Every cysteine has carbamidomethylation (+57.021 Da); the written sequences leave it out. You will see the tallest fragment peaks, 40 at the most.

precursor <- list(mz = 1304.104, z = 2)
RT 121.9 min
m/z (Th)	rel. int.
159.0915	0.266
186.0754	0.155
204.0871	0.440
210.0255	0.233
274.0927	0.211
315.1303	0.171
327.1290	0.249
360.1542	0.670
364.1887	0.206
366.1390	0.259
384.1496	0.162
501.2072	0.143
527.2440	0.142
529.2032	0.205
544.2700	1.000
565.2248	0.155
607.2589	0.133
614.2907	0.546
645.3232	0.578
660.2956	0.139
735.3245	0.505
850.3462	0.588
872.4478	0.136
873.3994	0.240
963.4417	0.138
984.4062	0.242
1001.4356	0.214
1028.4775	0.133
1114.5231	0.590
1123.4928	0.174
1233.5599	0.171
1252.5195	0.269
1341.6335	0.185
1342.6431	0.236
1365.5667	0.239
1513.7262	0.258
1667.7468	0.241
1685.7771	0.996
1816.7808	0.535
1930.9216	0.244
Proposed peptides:
- EGQSYLLMGDTANLIQSGDRFEY (high, 90%)
PTMs: none
Theoretical neutral mass: 2606.1959 Da
Protein: Complement C3 isoform X1 (LOC106564830, A0A1S3L7F1)
Peptide ends: one end was not made by the enzyme
Peak identities: 614.2907 (y4); 1001.4356 (y8); 1114.5231 (y9); 1341.6335 (y11); 1513.7262 (y13); 1685.7771 (y15); 1816.7808 (y16); 315.1303 (b3); 565.2248 (b5); 984.4062 (y8-17); 1667.7468 (y15-18); 384.1496 (b4-18); 660.2956 (b6-18); 364.1887 (int SYL); 1342.6431 (y11 isotope)

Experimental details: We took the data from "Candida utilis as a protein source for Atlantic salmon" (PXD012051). Sampled organism(s): Salmo salar. Proteins were subjected to digestion with trypsin. Spectra from Q Exactive.